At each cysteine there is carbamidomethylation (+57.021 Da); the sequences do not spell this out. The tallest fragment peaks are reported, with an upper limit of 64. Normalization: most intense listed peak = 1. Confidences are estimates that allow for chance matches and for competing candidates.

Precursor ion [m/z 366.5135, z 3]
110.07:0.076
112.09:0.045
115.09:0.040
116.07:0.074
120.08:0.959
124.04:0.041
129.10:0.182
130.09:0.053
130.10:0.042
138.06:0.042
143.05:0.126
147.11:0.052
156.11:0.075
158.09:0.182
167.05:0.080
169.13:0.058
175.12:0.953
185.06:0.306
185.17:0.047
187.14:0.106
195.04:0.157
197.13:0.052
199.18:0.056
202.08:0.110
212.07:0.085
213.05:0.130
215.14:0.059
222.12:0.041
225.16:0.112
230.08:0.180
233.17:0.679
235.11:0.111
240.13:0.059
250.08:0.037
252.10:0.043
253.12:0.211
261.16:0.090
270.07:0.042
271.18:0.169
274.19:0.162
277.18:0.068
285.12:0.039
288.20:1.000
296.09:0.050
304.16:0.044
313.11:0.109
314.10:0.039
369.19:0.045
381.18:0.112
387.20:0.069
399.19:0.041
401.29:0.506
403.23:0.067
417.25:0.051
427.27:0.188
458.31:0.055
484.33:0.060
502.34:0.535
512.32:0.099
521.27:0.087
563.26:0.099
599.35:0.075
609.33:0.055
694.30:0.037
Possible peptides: {"QKFMCEVR": "99%"}
Modified residues: only the fixed ones
Chemical formula: C46H76N14O13S2
Error: +2.6 ppm
Protein match: ATP-dependent RNA helicase A (Dhx9, O70133)
Protein positions: 32-39
Observed mass: 1096.519 Da
Order not shown by the fragments: Q1-F3
Assignments:
112.09: immonium R-NH3
120.08: b2-H2O++
158.09: y1-NH3
175.12: y1
240.13: b2-NH3
274.19: y2
387.20: b3-NH3
403.23: y3
563.26: y4
694.30: y5

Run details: Material from Mus musculus was analysed. Recorded for this sample: strain: C57BL/6J; material: isolated lung alveolar type 2 cells; genotype: wild type (WT/CreERT). The proteins were cleaved with trypsin. Fragmentation: HCD; instrument: Q Exactive HF.